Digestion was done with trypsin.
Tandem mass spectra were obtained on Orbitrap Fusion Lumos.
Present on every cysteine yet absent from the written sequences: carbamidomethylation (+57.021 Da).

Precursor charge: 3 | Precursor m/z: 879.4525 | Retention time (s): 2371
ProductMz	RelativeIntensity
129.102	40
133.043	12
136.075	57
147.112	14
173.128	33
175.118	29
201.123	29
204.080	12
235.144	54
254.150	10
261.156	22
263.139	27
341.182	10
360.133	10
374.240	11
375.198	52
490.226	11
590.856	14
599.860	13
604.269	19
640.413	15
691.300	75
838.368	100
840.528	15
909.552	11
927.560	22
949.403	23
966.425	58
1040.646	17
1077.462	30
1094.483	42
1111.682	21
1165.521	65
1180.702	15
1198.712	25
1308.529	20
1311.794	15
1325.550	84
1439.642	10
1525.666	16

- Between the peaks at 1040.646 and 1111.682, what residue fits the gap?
  The residue matching the gap of 71.036 is alanine (A), residue mass 71.037.

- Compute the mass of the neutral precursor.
  With 1.00728 as the proton mass, (m/z − 1.00728) × 3 = 2635.336 Da.

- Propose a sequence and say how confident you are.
  KKGVNLSLSIASICAQQFSNDAER (prob. 0.99)

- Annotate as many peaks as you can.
  b2++	129.102
Imm-C(cam)	133.043
int. LS-CO	173.128
y1	175.118
int. LS	201.123
int. CAQ	360.133
y3	375.198
y4	490.226
b12-H2O++	590.856
b12++	599.860
y5	604.269
b6	640.413
y6	691.300
y7	838.368
b8	840.528
b9-H2O	909.552
b9	927.560
y8-NH3	949.403
y8	966.425
b10	1040.646
y9-NH3	1077.462
y9	1094.483
b11	1111.682
y10	1165.521
b12-H2O	1180.702
b12	1198.712
y11-NH3	1308.529
b13	1311.794
y11	1325.550
y13	1525.666